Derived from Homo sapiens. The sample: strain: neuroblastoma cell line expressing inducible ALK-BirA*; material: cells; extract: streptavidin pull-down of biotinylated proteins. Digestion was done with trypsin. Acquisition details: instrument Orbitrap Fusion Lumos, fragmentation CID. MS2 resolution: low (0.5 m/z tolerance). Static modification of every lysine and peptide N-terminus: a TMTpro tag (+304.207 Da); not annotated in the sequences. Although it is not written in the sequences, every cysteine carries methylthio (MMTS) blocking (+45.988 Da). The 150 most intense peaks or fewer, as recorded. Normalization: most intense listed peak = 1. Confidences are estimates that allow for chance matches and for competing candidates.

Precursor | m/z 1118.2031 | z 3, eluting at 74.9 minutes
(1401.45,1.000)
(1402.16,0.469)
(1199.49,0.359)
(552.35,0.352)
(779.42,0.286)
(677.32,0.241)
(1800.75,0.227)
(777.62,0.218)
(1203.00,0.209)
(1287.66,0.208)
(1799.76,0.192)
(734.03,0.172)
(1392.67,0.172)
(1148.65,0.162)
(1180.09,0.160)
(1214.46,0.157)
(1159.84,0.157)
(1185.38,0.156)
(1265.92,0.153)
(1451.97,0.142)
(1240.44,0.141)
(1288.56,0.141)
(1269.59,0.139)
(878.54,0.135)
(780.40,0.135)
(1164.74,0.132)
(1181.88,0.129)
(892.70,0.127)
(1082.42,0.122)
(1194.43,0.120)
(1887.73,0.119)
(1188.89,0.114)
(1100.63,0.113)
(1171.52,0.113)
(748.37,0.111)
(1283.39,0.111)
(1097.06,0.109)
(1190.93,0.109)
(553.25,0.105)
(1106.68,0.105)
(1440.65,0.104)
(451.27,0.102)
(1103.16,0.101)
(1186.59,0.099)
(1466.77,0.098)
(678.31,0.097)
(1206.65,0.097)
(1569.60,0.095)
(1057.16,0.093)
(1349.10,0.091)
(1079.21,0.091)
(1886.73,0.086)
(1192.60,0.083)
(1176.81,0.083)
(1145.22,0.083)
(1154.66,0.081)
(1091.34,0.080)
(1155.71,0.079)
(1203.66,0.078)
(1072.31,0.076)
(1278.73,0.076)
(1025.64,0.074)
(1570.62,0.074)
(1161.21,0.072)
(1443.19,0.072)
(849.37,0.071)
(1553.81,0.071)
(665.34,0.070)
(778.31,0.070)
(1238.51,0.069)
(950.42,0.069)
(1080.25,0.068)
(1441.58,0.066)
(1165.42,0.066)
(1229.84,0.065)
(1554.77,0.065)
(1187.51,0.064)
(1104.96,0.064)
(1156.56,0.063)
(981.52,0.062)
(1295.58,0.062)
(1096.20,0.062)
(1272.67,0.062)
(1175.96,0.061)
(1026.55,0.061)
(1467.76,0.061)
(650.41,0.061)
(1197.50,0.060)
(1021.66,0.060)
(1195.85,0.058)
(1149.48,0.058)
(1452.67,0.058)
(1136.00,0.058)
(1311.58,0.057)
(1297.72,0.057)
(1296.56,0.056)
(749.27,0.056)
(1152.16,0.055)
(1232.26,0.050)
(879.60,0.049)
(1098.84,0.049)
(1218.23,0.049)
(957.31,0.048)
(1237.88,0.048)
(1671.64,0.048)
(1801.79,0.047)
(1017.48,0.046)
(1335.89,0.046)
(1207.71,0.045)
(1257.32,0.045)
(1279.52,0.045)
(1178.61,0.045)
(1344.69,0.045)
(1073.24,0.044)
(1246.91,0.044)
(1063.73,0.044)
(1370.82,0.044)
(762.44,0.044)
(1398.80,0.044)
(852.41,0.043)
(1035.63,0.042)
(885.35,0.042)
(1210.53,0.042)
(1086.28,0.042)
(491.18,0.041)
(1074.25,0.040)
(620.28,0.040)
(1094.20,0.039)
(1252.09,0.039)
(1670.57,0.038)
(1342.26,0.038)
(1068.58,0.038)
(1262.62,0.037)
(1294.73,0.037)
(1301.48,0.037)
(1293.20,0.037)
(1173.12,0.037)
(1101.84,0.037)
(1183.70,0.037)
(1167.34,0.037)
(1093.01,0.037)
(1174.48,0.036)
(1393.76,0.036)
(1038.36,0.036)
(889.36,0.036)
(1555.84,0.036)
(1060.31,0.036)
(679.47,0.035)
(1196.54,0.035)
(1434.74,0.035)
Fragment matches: 451.27 [y_1 +K]; 552.35 [y_2 +T]; 665.34 [y_3 +I]; 779.42 [y_4 +N]; 878.54 [y_5 +V]; 1025.64 [y_6 +F]; 1154.66 [y_7 +E]; 1466.77 [y_10 +PSQ]; 734.03 [y_10++]; 1553.81 [y_11 +S]; 777.62 [y_11++]; 892.70 [y_13++ +TE]; 1021.66 [y_15++ +EE]; 1136.00 [y_17++ +N(+0.98)N]; 650.41 [b_3 +DVM]; 852.41 [b_5 +SD]; 981.52 [b_6 +E]; 1082.42 [b_7 +T]; 1197.50 [b_8 +N(+0.98)]; 1311.58 [b_9 +N]; 1440.65 [b_10 +E]; 1569.60 [b_11 +E]; 1670.57 [b_12 +T]; 1799.76 [b_13 +E]; 1886.73 [b_14 +S]; 1164.74 [b_18++]; 1287.66 [b_20++ +FV]; 1401.45 [b_22++ +NI]; 1451.97 [b_23++ +T]; 553.25 [y_2 isotope]; 780.40 [y_4 isotope]; 879.60 [y_5 isotope]; 1026.55 [y_6 isotope]; 1441.58 [b_10 isotope]; 1467.76 [y_10 isotope]; 1554.77 [y_11 isotope]; 1570.62 [b_11 isotope]; 1671.64 [b_12 isotope]; 1800.75 [b_13 isotope]; 1887.73 [b_14 isotope]
Best candidate: DVMSDETN(+0.98)NEETESPSQEFVNITK (fair, 65%) / DVMSDETNN(+0.98)EETESPSQEFVNITK (speculative, 35%)